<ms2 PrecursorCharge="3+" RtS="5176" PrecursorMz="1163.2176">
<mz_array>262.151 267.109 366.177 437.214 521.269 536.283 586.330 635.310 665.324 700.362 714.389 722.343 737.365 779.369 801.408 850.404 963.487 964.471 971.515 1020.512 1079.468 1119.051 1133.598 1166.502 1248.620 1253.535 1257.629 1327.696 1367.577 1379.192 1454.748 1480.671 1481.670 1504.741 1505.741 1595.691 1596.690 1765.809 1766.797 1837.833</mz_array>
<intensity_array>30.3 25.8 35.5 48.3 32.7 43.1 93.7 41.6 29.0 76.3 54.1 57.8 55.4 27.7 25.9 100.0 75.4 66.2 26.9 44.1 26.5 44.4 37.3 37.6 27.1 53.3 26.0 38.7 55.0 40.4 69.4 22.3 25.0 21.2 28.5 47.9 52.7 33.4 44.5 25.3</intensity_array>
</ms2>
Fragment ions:
262.15 → y2
267.11 → b2
366.18 → b3
437.21 → b4
521.27 → y5
536.28 → b5
635.31 → y7
665.32 → b6
722.34 → y8
779.37 → b7
850.40 → b8
963.49 → b9
1020.51 → b10
1079.47 → y11
1133.60 → b11
1166.50 → y12
1248.62 → b12
1253.54 → y13
1367.58 → y14
1480.67 → y15
1481.67 → y15 13C
1504.74 → b14
1505.74 → b14 13C
1595.69 → y16
1596.69 → y16 13C
1765.81 → y18
Possible sequences:
1. [+42.0106]-SHVAVENALGLDQQFAGLDLNSSDNQSGGSTASR (99%)
Precursor mass error: +1.8 ppm
Intensity explained: 61%
Cleavages seen: 23 of 33
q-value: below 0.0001
Protein: RNA helicase (Ddx3x, B7ZWF1)
Protein positions: 2-35
Measured neutral mass: 3486.631 Da

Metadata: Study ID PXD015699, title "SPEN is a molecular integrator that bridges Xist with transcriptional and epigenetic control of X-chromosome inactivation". Sample species: Mus musculus. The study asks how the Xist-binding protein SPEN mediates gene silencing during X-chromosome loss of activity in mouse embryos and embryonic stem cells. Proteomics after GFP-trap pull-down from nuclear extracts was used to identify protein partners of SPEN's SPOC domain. Sample details: material: nuclear extract; extract: GFP-trap immunoprecipitate. Enzymatic digestion was performed using trypsin. Precursors were fragmented using HCD; instrument: Q Exactive HF-X.